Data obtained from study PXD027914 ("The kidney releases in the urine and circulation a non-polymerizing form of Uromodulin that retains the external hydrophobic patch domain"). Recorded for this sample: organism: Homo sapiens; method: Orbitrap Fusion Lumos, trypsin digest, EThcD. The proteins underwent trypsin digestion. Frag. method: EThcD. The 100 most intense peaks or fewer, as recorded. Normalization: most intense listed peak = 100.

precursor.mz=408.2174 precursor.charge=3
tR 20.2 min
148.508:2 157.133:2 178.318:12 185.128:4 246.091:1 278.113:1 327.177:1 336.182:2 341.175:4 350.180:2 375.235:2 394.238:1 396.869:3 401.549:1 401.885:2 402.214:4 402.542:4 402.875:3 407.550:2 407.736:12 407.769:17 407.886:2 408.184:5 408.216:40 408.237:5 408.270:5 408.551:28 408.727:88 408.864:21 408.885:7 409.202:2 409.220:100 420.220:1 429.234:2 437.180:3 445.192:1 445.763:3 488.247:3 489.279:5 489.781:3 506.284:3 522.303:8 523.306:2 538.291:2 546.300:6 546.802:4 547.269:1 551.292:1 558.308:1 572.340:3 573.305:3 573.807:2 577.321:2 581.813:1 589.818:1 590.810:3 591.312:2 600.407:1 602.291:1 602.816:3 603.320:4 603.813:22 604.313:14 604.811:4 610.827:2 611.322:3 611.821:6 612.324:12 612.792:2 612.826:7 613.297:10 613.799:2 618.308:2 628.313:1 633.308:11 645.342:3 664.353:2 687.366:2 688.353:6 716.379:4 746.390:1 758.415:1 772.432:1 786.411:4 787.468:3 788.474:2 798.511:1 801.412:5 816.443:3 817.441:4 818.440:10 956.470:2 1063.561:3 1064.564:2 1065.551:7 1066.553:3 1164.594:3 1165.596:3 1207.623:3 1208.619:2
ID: MNSSRPYLVR (98%)
Modified residues: none
Elemental formula: C52H87N17O15S
Calculated mass: 1221.6288 Da
Explained intensity: 21%
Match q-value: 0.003
Observed mass: 1221.630 Da
Order not shown by the fragments: R5-V9
Matched peaks:
- y7(2+), 445.76
- y8(2+), 489.28
- y9(2+), 546.30
- z6, 787.47
- z6(2+), 394.24
- z9(2+), 538.29
- b2, 246.09
- c4, 437.18
- c9, 1065.55
- z6+H, 788.47
- precursor-H2O(3+), 402.21
- precursor-NH3(3+), 402.54
- precursor(3+), 408.22
- precursor(2+), 611.82
- precursor-NH3(3+)+i, 402.88
- precursor(3+)+i, 408.55
- precursor(3+)+2i, 408.89
- y8(2+)+i, 489.78
- y9(2+)+i, 546.80
- c9+i, 1066.55